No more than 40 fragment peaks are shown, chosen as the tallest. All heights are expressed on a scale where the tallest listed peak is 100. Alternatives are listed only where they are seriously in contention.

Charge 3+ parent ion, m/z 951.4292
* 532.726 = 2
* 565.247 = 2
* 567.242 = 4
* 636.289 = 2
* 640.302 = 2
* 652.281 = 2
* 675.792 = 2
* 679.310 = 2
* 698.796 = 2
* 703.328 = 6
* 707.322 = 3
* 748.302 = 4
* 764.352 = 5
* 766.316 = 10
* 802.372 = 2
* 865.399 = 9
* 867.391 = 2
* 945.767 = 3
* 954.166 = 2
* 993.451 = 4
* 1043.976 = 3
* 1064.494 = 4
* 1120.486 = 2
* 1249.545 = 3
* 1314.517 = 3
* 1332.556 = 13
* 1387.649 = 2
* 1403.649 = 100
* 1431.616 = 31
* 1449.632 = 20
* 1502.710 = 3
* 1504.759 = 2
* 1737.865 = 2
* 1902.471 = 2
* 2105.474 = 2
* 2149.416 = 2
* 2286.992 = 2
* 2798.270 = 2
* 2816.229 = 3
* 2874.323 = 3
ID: W[Trp->Kynurenin]M[Oxidation]QVSNPEAGETVPGGQAQTGASTESGR, weak
Precursor neutral mass: 2851.266 Da
What each peak is:
* 532.726 = 2 = ?
* 565.247 = 2 = b4
* 567.242 = 4 = ?
* 636.289 = 2 = y6
* 640.302 = 2 = ?
* 652.281 = 2 = b5
* 675.792 = 2 = ?
* 679.310 = 2 = ?
* 698.796 = 2 = ?
* 703.328 = 6 = ?
* 707.322 = 3 = y7
* 748.302 = 4 = b6-H2O
* 764.352 = 5 = y8
* 766.316 = 10 = b6
* 802.372 = 2 = y17++
* 865.399 = 9 = y9
* 867.391 = 2 = ?
* 945.767 = 3 = prec-NH3+++
* 954.166 = 2 = ?
* 993.451 = 4 = y10
* 1043.976 = 3 = y22++
* 1064.494 = 4 = y11
* 1120.486 = 2 = b10
* 1249.545 = 3 = ?
* 1314.517 = 3 = ?
* 1332.556 = 13 = b12-H2O
* 1387.649 = 2 = ?
* 1403.649 = 100 = y15
* 1431.616 = 31 = b13-H2O
* 1449.632 = 20 = b13
* 1502.710 = 3 = y16
* 1504.759 = 2 = ?
* 1737.865 = 2 = ?
* 1902.471 = 2 = ?
* 2105.474 = 2 = ?
* 2149.416 = 2 = ?
* 2286.992 = 2 = b23-NH3
* 2798.270 = 2 = ?
* 2816.229 = 3 = ?
* 2874.323 = 3 = ?

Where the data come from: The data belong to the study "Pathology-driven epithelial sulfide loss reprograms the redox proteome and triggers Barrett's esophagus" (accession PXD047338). Sample: Homo sapiens. The study examines protein persulfidation and total proteome changes in esophageal epithelium across healthy squamous, reflux-exposed (GERD) and metaplastic (Barrett's esophagus) tissue from patients. Experimental models altering hydrogen sulfide levels are also used. Experimental condition: material: esophageal biopsy. Enzyme used for proteolysis: trypsin. Recorded on timsTOF Pro 2.